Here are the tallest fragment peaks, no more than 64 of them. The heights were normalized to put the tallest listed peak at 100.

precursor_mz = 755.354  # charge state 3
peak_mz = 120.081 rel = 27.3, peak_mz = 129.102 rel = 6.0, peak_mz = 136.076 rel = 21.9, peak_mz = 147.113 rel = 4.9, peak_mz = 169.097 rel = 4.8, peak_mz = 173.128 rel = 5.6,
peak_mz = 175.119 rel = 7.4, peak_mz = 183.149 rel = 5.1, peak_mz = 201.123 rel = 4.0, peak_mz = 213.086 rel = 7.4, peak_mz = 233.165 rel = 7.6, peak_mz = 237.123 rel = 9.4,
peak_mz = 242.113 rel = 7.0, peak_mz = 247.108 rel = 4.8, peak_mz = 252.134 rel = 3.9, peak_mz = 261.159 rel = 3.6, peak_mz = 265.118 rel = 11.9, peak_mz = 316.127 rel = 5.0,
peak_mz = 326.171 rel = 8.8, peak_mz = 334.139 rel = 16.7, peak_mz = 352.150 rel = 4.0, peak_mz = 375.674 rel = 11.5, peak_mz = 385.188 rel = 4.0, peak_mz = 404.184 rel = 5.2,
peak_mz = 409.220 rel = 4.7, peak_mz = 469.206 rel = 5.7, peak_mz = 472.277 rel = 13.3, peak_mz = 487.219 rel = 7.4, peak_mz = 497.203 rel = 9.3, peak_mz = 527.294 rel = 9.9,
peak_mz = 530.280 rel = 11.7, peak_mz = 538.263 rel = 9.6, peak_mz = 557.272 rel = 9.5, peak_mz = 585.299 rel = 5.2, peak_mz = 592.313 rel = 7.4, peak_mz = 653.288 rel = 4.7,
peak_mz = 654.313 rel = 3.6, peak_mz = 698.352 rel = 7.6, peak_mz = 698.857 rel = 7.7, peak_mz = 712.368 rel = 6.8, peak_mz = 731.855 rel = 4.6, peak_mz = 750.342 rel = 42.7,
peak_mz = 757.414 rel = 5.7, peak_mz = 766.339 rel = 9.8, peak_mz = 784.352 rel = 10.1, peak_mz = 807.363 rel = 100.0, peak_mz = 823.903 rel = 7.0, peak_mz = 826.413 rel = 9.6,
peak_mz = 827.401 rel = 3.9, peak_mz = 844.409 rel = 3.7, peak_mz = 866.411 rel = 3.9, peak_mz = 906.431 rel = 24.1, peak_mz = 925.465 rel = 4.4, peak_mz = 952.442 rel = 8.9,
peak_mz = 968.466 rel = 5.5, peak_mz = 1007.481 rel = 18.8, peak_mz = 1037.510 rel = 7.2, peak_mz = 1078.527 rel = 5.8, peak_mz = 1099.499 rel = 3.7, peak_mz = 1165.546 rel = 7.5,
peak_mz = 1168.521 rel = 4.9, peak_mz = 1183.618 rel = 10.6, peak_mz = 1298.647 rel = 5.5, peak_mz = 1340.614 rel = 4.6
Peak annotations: Imm-F at 120.081; Imm-Y at 136.076; int. AP at 169.097; int. TV-28 at 173.128; y1 at 175.119; int. TV at 201.123; int. PD at 213.086; a2 at 237.123; b2-18 at 247.108; b2 at 265.118; b3-18 at 334.139; b3 at 352.150; y6^2 at 375.674; y7^2 at 404.184; y3 at 409.220; b4-18 at 497.203; y4 at 538.263; int. PTAPAF at 585.299; y5 at 653.288; y14-18^2 at 731.855; y6 at 750.342; b7-18 at 766.339; b7 at 784.352; y7 at 807.363; y17-18^2 at 866.411; y8 at 906.431; b9 at 952.442; y9 at 1007.481; y10 at 1078.527; b10 at 1099.499; y11 at 1165.546; b11-18 at 1168.521; b13-18 at 1340.614
Sequence: YTSYPTAPAFSATVGPDEYAR (prob. 0.99)
Modified residues: none
Theoretical neutral mass: 2263.0433 Da
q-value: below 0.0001
Neutral mass: 2263.040 Da
Further peaks fit a co-eluting peptide: LPDPSEIGEVPLDK, charge 2, m/z 754.90; its peaks: y1 at 147.113; b3 at 326.171; y4 at 472.277; y7 at 757.414; b10 at 1037.510; y11 at 1183.618; y12 at 1298.647

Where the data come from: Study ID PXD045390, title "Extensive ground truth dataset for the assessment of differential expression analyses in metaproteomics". Digestion was done with trypsin. Fragment spectra were generated by HCD and measured on Orbitrap Exploris 480.